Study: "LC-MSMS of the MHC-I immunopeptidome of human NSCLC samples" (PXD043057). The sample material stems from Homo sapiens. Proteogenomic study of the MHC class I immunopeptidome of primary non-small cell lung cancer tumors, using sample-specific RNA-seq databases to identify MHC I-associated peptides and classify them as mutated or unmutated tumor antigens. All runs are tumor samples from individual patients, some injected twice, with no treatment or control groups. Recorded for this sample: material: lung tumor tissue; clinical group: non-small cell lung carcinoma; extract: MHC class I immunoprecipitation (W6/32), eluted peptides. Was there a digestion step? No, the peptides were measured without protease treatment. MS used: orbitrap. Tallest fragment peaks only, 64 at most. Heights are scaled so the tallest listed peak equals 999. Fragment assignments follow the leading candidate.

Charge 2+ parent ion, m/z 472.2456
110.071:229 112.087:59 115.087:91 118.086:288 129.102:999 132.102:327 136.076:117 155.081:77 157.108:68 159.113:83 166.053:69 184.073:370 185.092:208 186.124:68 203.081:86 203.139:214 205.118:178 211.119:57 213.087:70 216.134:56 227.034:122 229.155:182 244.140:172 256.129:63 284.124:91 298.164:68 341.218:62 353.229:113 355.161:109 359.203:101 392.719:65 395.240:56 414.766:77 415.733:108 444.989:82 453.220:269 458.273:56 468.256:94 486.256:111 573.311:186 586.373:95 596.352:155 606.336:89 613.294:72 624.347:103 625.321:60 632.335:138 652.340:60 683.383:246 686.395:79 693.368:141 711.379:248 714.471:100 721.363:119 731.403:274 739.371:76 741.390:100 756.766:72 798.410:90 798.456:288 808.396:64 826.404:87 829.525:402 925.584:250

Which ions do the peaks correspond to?
Imm-R-NH3 112.087, y1 118.086, a2 185.092, y2 205.118, b2 213.087, b4 468.256, a6 624.347, y6 632.335, b6 652.340, a7 711.379, b7-H2O 721.363, y7 731.403, b7 739.371, a8 798.410, b8-H2O 808.396, b8 826.404

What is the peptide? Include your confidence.
DPVRPSSSV [99%]